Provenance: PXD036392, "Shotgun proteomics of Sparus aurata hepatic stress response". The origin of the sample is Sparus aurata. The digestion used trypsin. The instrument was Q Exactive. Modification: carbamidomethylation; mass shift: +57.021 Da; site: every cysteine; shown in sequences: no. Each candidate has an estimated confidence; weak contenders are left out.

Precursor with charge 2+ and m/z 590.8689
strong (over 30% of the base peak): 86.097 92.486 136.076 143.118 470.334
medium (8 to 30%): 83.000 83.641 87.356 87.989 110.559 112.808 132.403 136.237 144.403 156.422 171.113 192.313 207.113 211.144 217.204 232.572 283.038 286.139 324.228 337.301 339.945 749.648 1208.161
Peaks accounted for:
y4+	470.334
b2+ +AV	171.113
b3+ +D	286.139
a2+	143.118
internal LLP	324.228
immonium L/I	86.097
Matches:
1. AVDAQLLPLIK, 90%
Formula: C55H97N13O15; Theoretical neutral mass: 1179.7227 Da; Measured neutral mass: 1179.723 Da